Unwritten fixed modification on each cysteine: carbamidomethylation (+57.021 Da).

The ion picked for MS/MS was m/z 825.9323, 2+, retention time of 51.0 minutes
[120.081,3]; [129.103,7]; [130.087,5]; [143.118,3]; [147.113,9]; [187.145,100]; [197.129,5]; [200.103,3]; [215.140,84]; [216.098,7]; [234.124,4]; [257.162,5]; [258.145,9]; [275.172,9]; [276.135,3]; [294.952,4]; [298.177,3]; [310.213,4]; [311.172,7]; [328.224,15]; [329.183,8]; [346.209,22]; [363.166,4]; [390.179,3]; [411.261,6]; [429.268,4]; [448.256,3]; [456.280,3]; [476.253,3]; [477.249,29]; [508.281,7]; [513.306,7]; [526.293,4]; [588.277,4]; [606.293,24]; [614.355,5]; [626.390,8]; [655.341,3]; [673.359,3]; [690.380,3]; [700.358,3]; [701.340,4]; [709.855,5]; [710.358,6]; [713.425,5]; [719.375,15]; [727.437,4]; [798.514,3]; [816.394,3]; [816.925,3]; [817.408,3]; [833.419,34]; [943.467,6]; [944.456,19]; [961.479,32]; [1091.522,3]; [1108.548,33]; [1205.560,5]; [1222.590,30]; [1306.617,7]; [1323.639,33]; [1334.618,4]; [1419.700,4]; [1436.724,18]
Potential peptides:
- TILTNFQNLEMAQK: 99%
Monoisotopic mass: 1649.8447 Da | Precursor error: +3.2 ppm | Share of listed intensity explained: 88% | Organism: Homo sapiens | Observed mass: 1649.850 Da | Residues the ladder does not order: T1-I2
What each peak is:
[120.081,3] = immonium F; [129.103,7] = y1-H2O; [130.087,5] = y1-NH3; [143.118,3] = ?; [147.113,9] = y1; [187.145,100] = a2; [197.129,5] = b2-H2O; [200.103,3] = internal AQ; [215.140,84] = b2; [216.098,7] = internal TN; [234.124,4] = ?; [257.162,5] = y2-H2O; [258.145,9] = y2-NH3; [275.172,9] = y2; [276.135,3] = internal FQ; [294.952,4] = ?; [298.177,3] = ?; [310.213,4] = b3-H2O; [311.172,7] = ?; [328.224,15] = b3; [329.183,8] = y3-NH3; [346.209,22] = y3; [363.166,4] = internal TNF; [390.179,3] = internal NFQ; [411.261,6] = b4-H2O; [429.268,4] = b4; [448.256,3] = ?; [456.280,3] = ?; [476.253,3] = internal LTNF; [477.249,29] = y4; [508.281,7] = ?; [513.306,7] = ?; [526.293,4] = b5-NH3; [588.277,4] = y5-H2O; [606.293,24] = y5; [614.355,5] = ?; [626.390,8] = ?; [655.341,3] = ?; [673.359,3] = b6-NH3; [690.380,3] = b6; [700.358,3] = ?; [701.340,4] = ?; [709.855,5] = y12-H2O^2+; [710.358,6] = y12-NH3^2+; [713.425,5] = ?; [719.375,15] = y6; [727.437,4] = ?; [798.514,3] = ?; [816.394,3] = y7-NH3; [816.925,3] = prec-H2O^2+; [817.408,3] = ?; [833.419,34] = y7; [943.467,6] = y8-H2O; [944.456,19] = y8-NH3; [961.479,32] = y8; [1091.522,3] = y9-NH3; [1108.548,33] = y9; [1205.560,5] = y10-NH3; [1222.590,30] = y10; [1306.617,7] = y11-NH3; [1323.639,33] = y11; [1334.618,4] = ?; [1419.700,4] = y12-NH3; [1436.724,18] = y12

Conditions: The sample is from Homo sapiens. Fragmented by HCD.